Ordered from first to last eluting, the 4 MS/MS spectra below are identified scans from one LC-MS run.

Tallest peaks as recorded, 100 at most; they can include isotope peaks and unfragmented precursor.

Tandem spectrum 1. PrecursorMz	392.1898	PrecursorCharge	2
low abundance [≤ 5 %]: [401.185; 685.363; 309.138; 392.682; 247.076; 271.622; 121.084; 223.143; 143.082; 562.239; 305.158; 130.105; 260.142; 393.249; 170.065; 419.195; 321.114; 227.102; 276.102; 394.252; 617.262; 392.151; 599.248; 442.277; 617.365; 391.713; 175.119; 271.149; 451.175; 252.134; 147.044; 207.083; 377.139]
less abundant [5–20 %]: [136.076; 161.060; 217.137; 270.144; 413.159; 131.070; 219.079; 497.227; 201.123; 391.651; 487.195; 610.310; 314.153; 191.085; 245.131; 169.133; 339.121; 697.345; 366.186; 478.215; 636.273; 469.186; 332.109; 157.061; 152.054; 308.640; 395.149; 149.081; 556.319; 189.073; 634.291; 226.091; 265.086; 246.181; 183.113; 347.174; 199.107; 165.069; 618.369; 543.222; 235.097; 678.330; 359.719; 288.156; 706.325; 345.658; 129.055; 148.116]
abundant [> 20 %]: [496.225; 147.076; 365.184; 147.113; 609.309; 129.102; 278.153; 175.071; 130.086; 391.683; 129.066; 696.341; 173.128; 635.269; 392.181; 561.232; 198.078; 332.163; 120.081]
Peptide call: SSLMSMK, very high
Modifications: none
Chemical formula: C31H58N8O11S2
Share of listed intensity explained: 61%
Fragment matches: y1-18 at 129.102, y1-17 at 130.086, y1-18 iso1 at 130.105, a2 at 147.076, y1 at 147.113, y1 iso1 at 148.116, b2-18 at 157.061, internal SL-28 at 173.128, b2 at 175.071, internal SL-18 at 183.113, internal MS-28 at 191.085, internal SL at 201.123, internal LM-28 at 217.137, internal MS at 219.079, internal LM at 245.131, y2-18 at 260.142, b3-18 at 270.144, b3-18 iso1 at 271.149, y2 at 278.153, b3 at 288.156, y5^2 at 305.158, internal SLM-18 at 314.153, internal SLM at 332.163, y3-18 at 347.174, y3 at 365.184, y3 iso1 at 366.186, b4-18 at 401.185, b4 at 419.195, y4-18 at 478.215, y4 at 496.225, y4 iso1 at 497.227, y5 at 609.309, y5 iso1 at 610.310, y6-18 at 678.330, y6 at 696.341, y6 iso1 at 697.345

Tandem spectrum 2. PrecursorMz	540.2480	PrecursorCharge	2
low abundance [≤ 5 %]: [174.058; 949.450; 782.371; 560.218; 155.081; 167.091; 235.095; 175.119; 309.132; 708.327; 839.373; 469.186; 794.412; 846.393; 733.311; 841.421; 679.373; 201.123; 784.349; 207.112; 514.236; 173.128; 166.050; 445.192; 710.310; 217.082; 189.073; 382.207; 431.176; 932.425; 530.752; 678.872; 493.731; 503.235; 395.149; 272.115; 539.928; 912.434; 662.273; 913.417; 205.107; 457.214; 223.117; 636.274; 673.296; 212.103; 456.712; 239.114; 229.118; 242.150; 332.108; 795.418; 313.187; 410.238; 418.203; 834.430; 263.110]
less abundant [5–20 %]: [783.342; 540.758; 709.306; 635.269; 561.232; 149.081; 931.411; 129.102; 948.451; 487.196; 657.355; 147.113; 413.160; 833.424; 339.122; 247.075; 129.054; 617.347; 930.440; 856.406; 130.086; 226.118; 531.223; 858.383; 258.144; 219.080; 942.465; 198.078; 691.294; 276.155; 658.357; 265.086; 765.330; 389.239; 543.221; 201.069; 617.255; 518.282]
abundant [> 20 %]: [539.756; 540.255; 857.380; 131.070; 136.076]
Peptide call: MDSEVEIEK, very high
Modifications: none
Chemical formula: C44H74N10O19S
Share of listed intensity explained: 14%
Fragment matches: y1-18 at 129.102, y1-17 at 130.086, y1 at 147.113, a2 at 219.080, b2 at 247.075, y2-18 at 258.144, y2 at 276.155, y3 at 389.239, y4 at 518.282, y5 at 617.347, y7 at 833.424, y7 iso1 at 834.430, y8-18 at 930.440, y8 at 948.451, y8 iso1 at 949.450

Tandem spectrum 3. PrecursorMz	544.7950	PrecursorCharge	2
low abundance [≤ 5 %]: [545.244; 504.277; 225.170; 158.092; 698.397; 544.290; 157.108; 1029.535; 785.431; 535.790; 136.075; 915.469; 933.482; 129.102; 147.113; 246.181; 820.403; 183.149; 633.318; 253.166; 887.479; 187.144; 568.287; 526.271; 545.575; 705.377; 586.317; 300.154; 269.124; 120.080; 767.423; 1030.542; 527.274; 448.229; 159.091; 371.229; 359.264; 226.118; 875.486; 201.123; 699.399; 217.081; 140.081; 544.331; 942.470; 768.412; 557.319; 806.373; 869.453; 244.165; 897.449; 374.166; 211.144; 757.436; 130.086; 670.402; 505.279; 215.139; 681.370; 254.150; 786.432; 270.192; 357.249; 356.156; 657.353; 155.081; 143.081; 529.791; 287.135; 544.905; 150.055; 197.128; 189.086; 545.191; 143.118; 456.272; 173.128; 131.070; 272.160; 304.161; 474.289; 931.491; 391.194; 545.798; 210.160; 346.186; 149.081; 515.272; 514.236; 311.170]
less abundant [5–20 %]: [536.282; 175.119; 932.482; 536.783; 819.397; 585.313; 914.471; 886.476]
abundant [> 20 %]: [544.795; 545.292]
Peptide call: RLWELSER, very high
Modifications: none
Chemical formula: C48H77N15O14
Share of listed intensity explained: 66%
Fragment matches: y1-18 at 157.108, y1-17 at 158.092, imm(W) at 159.091, internal LS-28 at 173.128, y1 at 175.119, internal SE-28 at 189.086, internal LS at 201.123, internal SE at 217.081, b2-17 at 253.166, b2 at 270.192, y2-17 at 287.135, y2 at 304.161, y3-17 at 374.166, y3 at 391.194, b3 at 456.272, y4 at 504.277, y4 iso1 at 505.279, p-18^2 at 535.790, p-17^2 at 536.282, p-17^2 iso1 at 536.783, p^2 at 544.795, a4 at 557.319, b4-17 at 568.287, b4 at 585.313, b4 iso1 at 586.317, y5 at 633.318, a5 at 670.402, b5-17 at 681.370, b5 at 698.397, b5 iso1 at 699.399, a6 at 757.436, b6-18 at 767.423, b6 at 785.431, b6 iso1 at 786.432, y6 at 819.397, y6 iso1 at 820.403, a7 at 886.476, a7 iso1 at 887.479, b7-17 at 897.449, b7 at 914.471, b7 iso1 at 915.469, y7 at 932.482, y7 iso1 at 933.482

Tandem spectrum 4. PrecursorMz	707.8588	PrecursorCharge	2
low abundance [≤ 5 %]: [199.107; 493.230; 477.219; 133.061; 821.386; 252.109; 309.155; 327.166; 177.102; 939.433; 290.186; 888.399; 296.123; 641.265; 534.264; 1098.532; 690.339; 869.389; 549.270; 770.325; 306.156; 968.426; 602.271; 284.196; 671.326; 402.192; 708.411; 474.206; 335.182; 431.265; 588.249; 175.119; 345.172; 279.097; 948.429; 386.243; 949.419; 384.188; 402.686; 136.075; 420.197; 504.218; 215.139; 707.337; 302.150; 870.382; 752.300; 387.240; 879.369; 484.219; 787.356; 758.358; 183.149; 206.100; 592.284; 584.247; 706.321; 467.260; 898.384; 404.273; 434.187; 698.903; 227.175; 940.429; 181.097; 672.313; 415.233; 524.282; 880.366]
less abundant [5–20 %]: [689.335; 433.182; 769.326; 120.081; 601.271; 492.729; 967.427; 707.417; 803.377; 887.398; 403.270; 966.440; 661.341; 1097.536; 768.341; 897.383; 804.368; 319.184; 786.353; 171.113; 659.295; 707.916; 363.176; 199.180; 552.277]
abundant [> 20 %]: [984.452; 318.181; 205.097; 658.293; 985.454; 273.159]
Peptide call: FGLLPTQGPAHNY, very high
Modifications: none
Chemical formula: C66H95N17O18
Share of listed intensity explained: 75%
Fragment matches: imm(F) at 120.081, imm(Y) at 136.075, internal GL at 171.113, a2 at 177.102, internal PT-18 at 181.097, internal PT at 199.107, internal LL-28 at 199.180, b2 at 205.097, b2 iso1 at 206.100, internal LL at 227.175, internal HN at 252.109, y2-17 at 279.097, internal GLL at 284.196, a3 at 290.186, y2 at 296.123, internal PAH at 306.156, internal PTQ-18 at 309.155, b3 at 318.181, b3 iso1 at 319.184, internal PTQ at 327.166, internal GPAH at 363.176, internal PTQG at 384.188, a4 at 403.270, a4 iso1 at 404.273, internal PAHN at 420.197, b4 at 431.265, y3 at 433.182, y3 iso1 at 434.187, y9-17^2 at 484.219, y9^2 at 492.729, y9^2 iso1 at 493.230, y4 at 504.218, y10^2 at 549.270, internal PTQGPA at 552.277, y5-17 at 584.247, y5 at 601.271, y5 iso1 at 602.271, y6-17 at 641.265, y6 at 658.293, y6 iso1 at 659.295, y7-17 at 769.326, y7-17 iso1 at 770.325, y7 at 786.353, y7 iso1 at 787.356, y8-18 at 869.389, y8 at 887.398, y8 iso1 at 888.399, y9-18 at 966.440, y9-17 at 967.427, y9-17 iso1 at 968.426, y9 at 984.452, y9 iso1 at 985.454, y10 at 1097.536, y10 iso1 at 1098.532

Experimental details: Sample organism: Marchantia polymorpha. Digestion: trypsin. Instrument: Orbitrap Exploris 480, HCD.